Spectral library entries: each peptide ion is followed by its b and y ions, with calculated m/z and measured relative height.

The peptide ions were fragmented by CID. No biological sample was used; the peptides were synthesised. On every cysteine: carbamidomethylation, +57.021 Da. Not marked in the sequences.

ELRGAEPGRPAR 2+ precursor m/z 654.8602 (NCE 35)
327.196, 0.020 [y6++] | 343.209, 0.143 [y3] | 399.235, 0.143 [b3] | 456.257, 0.102 [b4] | 483.759, 0.214 [b9++] |
499.310, 0.153 [y4] | 527.294, 0.265 [b5] | 532.286, 0.031 [b10++] | 533.797, 0.071 [y10++] | 556.331, 0.010 [y5] |
567.804, 0.847 [b11++] | 590.339, 1.000 [y11++] | 656.336, 0.010 [b6] | 753.389, 0.010 [b7] | 782.427, 0.020 [y7] |
810.410, 0.041 [b8] | 853.464, 0.031 [y8] | 910.485, 0.214 [y9] | 966.512, 0.102 [b9] | 1134.601, 0.102 [b11]

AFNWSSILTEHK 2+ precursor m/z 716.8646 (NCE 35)
219.113, 0.030 [b2] | 284.172, 0.090 [y2] | 333.156, 0.110 [b3] | 413.214, 0.050 [y3] | 457.751, 0.020 [y8++] |
514.262, 0.310 [y4] | 519.235, 0.090 [b4] | 550.790, 0.050 [y9++] | 606.267, 0.050 [b5] | 607.812, 0.500 [y10++] |
627.346, 0.340 [y5] | 643.812, 0.020 [b11++] | 681.346, 0.130 [y11++] | 693.299, 0.020 [b6] | 740.430, 0.150 [y6] |
806.383, 0.030 [b7] | 827.462, 0.460 [y7] | 914.494, 1.000 [y8] | 919.467, 0.060 [b8] | 1020.515, 0.020 [b9] |
1100.573, 0.350 [y9] | 1149.557, 0.020 [b10] | 1214.616, 0.160 [y10] | 1286.616, 0.070 [b11]

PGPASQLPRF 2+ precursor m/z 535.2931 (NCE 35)
166.086, 0.050 [y1] | 252.134, 0.030 [b3] | 322.187, 0.040 [y2] | 323.171, 0.110 [b4] | 330.695, 0.050 [y5++] |
374.211, 0.010 [y6++] | 410.203, 0.050 [b5] | 419.240, 0.350 [y3] | 452.754, 0.290 [b9++] | 458.256, 1.000 [y8++] |
486.767, 0.310 [y9++] | 651.346, 0.120 [b7] | 660.383, 0.220 [y5] | 747.415, 0.330 [y6] | 748.399, 0.150 [b8] |
818.452, 0.070 [y7] | 904.500, 0.030 [b9] | 915.505, 0.120 [y8] | 972.526, 0.120 [y9]

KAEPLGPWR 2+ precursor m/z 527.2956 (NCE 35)
175.119, 0.020 [y1] | 200.139, 0.050 [b2] | 213.621, 0.040 [b4++] | 329.182, 0.190 [b3] | 363.208, 0.050 [y6++] |
458.251, 0.070 [y3] | 515.273, 0.180 [y4] | 539.319, 0.040 [b5] | 596.340, 0.020 [b6] | 628.357, 0.050 [y5] |
725.409, 1.000 [y6] | 854.452, 0.350 [y7] | 879.472, 0.030 [b8] | 925.489, 0.520 [y8]

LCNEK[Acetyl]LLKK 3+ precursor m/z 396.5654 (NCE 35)
147.113, 0.040 [y1] | 274.122, 0.090 [b2] | 275.208, 0.030 [y2] | 336.244, 0.040 [y5++] | 344.160, 0.020 [b5++] |
388.165, 0.060 [b3] | 457.787, 0.630 [y7++] | 501.376, 0.050 [y4] | 517.208, 0.030 [b4] | 537.802, 1.000 [y8++] |
687.313, 0.020 [b5] | 800.524, 0.020 [y6] | 913.481, 0.010 [b7]